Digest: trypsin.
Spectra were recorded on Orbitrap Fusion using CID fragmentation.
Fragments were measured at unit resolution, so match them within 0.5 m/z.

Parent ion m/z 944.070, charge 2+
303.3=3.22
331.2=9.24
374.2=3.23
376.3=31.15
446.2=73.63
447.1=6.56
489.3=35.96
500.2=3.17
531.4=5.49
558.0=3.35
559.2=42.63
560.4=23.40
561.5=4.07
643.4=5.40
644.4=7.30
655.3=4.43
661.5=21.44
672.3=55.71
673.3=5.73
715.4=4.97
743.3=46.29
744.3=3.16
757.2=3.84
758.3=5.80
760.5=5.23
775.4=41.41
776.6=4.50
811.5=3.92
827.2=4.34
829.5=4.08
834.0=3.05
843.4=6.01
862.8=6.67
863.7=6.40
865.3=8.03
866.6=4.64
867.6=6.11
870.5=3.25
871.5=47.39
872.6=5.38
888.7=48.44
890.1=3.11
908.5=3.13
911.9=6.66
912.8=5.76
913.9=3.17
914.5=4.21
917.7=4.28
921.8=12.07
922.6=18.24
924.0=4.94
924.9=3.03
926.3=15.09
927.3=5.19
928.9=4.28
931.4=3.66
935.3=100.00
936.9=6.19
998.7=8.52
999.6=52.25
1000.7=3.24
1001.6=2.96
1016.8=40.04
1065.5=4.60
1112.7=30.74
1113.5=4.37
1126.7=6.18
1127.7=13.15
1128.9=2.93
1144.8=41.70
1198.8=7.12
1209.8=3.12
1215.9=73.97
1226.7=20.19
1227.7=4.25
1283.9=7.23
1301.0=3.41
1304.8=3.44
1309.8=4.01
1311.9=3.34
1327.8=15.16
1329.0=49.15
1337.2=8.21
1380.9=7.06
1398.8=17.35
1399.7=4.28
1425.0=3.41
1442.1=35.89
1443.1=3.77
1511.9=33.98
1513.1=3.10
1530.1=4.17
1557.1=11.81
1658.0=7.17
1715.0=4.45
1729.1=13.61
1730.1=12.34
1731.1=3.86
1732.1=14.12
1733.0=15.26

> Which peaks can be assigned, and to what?
y(1) +K(tmt) at 376.3, y(2) +L at 489.3, y(4) +TA at 661.5, y(5) +N at 775.4, y(6) +L at 888.7, y(7) +Q at 1016.8, y(8) +Q at 1144.8, y(9) +A at 1215.9, y(10) +L at 1329.0, y(11) +I at 1442.1, y(12) +D at 1557.1, b(1) +(tmt)-T at 331.2, b(2) +D at 446.2, b(3) +I at 559.2, b(4) +L at 672.3, b(5) +A at 743.3, b(6) +Q at 871.5, b(7) +Q at 999.6, b(8) +L at 1112.7, b(9) +N at 1226.7, b(10) +T at 1327.8, b(11) +A at 1398.8, b(12) +L at 1511.9, y(4)-H2O at 643.4, y(7)-H2O at 998.7, y(8)-H2O at 1126.7, y(8)-NH3 at 1127.7, y(10)-NH3 at 1311.9, y(11)-NH3 at 1425.0, b(9)-NH3 at 1209.8, b(10)-H2O at 1309.8, b(11)-H2O at 1380.9, a(1) at 303.3, a(3) at 531.4, a(5) at 715.4, precursor-H2O++ at 935.3, b(2) 13C at 447.1, b(4) 13C at 673.3, b(5) 13C at 744.3, b(6) 13C at 872.6, b(7) 13C at 1000.7, b(8) 13C at 1113.5, b(9) 13C at 1227.7, b(11) 13C at 1399.7, y(11) 13C at 1443.1, b(12) 13C at 1513.1

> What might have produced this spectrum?
(tmt)-TDILAQQLNTALK(tmt)
Confidence: almost certain, 99%
Close rivals: nothing close

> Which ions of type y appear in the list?
y1, y2, y4, y5, y6, y7, y8, y9, y10, y11 and y12.